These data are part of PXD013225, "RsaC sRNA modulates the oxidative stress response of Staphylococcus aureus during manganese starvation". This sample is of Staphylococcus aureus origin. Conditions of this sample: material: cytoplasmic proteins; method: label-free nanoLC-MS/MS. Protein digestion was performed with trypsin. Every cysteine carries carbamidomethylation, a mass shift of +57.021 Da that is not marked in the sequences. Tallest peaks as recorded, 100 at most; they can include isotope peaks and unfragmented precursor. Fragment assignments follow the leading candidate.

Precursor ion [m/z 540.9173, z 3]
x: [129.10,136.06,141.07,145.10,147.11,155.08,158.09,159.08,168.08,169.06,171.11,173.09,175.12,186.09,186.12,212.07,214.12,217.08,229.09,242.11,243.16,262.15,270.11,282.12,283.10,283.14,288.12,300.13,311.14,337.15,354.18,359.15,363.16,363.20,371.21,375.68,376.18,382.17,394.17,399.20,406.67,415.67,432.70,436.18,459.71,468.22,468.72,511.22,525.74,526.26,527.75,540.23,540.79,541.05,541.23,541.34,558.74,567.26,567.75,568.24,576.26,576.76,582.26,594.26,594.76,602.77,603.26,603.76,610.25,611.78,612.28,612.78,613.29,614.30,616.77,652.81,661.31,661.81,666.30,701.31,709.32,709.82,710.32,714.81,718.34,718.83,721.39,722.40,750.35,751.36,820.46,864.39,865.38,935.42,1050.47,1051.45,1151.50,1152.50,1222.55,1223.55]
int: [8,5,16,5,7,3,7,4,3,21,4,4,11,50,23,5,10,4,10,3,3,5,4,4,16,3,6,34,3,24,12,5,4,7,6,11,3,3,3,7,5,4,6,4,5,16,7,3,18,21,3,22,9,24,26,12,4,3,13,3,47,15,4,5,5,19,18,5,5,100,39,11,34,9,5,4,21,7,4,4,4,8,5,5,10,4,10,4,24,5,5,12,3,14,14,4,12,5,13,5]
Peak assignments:
  175.12 y1
  262.15 y2
  363.20 y3
  526.26 y4
  613.29 y5
  750.35 y6
  375.68 y6 2+
  864.39 y7
  432.70 y7 2+
  935.42 y8
  468.22 y8 2+
  1050.47 y9
  525.74 y9 2+
  1151.50 y10
  576.26 y10 2+
  1222.55 y11
  611.78 y11 2+
  661.31 y12 2+
  718.34 y13 2+
  186.09 b2
  300.13 b3
  399.20 b4
  459.71 y8-NH3 2+
  567.75 y10-NH3 2+
  602.77 y11-H2O 2+
  652.81 y12-NH3 2+
  709.32 y13-H2O 2+
  709.82 y13-NH3 2+
  168.08 b2-H2O
  169.06 b2-NH3
  282.12 b3-H2O
  283.10 b3-NH3
  382.17 b4-NH3
  714.81 b14-H2O 2+
  158.09 a2
  371.21 a4
  145.10 internal AT-CO
  155.08 internal AT-H2O
  171.11 internal VA
  173.09 internal AT
  186.12 internal NV-CO
  214.12 internal NV
  217.08 internal TD
  229.09 internal NN
  270.11 internal ATD-H2O
  288.12 internal ATD
  359.15 internal ATDA
  376.18 y6 2+ isotope
  468.72 y8 2+ isotope
  576.76 y10 2+ isotope
  603.26 y11-H2O 2+ isotope
  603.76 y11-H2O 2+ 2nd isotope
  612.28 y11 2+ isotope
  612.78 y11 2+ 2nd isotope
  614.30 y5 isotope
  661.81 y12 2+ isotope
  710.32 y13-NH3 2+ isotope
  718.83 y13 2+ isotope
  751.36 y6 isotope
  1152.50 y10 isotope
  1223.55 y11 isotope
Peptide call: ANNVATDANHSYTSR 99%
Mods: none | Precursor mass error: +0.8 ppm | Share of listed intensity explained: 74% | Protein match: UPF0478 protein SAV1739 (SAV1739, Q99TC5) | Position in protein: 146-160 | Precursor neutral mass: 1619.730 Da